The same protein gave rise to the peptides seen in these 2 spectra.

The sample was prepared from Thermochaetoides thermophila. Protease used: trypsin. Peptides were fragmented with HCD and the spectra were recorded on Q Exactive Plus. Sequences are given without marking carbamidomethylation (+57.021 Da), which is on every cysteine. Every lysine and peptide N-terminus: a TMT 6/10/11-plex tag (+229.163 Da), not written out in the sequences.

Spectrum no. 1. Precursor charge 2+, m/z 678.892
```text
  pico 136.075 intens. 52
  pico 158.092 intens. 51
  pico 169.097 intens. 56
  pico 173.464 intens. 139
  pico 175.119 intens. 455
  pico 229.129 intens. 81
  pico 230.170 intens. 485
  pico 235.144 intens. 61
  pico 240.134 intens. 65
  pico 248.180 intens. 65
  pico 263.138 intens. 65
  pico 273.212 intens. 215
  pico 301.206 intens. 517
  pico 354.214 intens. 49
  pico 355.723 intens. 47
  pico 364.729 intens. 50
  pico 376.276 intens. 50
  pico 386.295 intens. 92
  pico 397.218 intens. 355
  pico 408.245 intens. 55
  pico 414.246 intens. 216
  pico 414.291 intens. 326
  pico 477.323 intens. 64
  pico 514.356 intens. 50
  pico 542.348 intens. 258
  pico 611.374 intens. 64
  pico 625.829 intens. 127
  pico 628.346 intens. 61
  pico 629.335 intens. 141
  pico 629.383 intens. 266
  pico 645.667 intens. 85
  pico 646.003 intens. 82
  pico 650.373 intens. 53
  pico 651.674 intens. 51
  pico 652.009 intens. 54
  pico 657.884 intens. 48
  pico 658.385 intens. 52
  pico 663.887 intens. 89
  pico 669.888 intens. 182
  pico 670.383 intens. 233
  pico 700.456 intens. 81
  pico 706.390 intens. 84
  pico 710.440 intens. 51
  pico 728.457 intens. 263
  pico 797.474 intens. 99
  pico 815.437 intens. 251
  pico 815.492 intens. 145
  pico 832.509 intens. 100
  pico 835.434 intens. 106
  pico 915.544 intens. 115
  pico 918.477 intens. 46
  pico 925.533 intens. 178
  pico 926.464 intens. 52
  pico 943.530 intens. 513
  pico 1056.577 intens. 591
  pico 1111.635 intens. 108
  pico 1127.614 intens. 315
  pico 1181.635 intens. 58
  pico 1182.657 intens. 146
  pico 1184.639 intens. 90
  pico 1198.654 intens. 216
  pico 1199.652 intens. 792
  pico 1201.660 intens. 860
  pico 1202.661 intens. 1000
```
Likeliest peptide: ALQSVSQPAAR, probability 0.99
Assignments:
- y1-NH3, 158.092
- int(PA), 169.097
- y1, 175.119
- y2-NH3, 229.129
- cleaved tag, 230.170
- int(PAA), 240.134
- a1, 273.212
- b1, 301.206
- a2, 386.295
- y4-NH3, 397.218
- y4, 414.246
- b2, 414.291
- a3, 514.356
- b3, 542.348
- b4-H2O, 611.374
- y6, 629.335
- b4, 629.383
- p-H2O++, 669.888
- p-NH3++, 670.383
- a5, 700.456
- b5-H2O, 710.440
- b5, 728.457
- b6-H2O, 797.474
- y8, 815.437
- a7, 915.544
- b7-H2O, 925.533
- y9-NH3, 926.464
- b7, 943.530
- y10, 1056.577
- b9, 1111.635
- b10, 1182.657

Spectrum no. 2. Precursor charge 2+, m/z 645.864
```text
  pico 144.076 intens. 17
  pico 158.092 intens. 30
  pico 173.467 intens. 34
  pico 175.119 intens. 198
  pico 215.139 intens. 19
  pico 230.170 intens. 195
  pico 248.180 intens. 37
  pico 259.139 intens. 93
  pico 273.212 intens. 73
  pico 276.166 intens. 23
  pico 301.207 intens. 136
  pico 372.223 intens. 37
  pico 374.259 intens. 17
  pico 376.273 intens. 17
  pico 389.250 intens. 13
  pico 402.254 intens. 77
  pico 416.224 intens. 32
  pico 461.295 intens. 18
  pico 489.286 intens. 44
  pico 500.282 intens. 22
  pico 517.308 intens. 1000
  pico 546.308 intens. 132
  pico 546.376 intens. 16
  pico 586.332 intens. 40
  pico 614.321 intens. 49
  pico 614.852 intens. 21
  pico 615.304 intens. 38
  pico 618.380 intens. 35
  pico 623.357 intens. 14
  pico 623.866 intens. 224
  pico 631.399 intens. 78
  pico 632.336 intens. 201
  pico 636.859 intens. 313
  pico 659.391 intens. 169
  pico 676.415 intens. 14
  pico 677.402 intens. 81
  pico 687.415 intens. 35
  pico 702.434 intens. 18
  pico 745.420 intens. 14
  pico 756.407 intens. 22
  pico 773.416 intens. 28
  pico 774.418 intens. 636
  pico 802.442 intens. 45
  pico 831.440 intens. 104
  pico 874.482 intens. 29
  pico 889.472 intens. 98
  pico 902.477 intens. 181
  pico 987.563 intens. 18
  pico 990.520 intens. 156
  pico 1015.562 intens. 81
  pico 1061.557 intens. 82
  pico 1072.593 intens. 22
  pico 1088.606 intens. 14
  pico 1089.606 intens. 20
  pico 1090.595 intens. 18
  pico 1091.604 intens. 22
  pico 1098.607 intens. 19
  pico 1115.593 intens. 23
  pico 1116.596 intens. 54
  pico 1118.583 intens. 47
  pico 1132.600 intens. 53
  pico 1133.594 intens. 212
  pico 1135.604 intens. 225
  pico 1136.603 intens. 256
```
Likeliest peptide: ATSGIN[Deamidated]GALTR, probability 0.99
Assignments:
- y1-NH3, 158.092
- y1, 175.119
- int(LT), 215.139
- cleaved tag, 230.170
- y2-NH3, 259.139
- a1, 273.212
- y2, 276.166
- b1, 301.207
- y3-NH3, 372.223
- a2, 374.259
- y3, 389.250
- b2, 402.254
- a3, 461.295
- b3, 489.286
- y5-NH3, 500.282
- y5, 517.308
- b4, 546.308
- y6-H2O, 614.321
- y6-NH3, 615.304
- a5, 631.399
- y6, 632.336
- p-H2O++, 636.859
- b5, 659.391
- y7, 745.420
- b6-H2O, 756.407
- b6, 774.418
- y8, 802.442
- b7, 831.440
- a8, 874.482
- y9, 889.472
- b8, 902.477
- a9, 987.563
- y10, 990.520
- b9, 1015.562
- b10-H2O, 1098.607

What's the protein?
fumarate reductase (NADH) (CTHT_0054940, G0SBV6, Chaetomium thermophilum).

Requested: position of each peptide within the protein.
ATSGINGALTR (45-55), ALQSVSQPAAR (468-478).

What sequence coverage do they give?
A total of 22 of 624 residues (4%).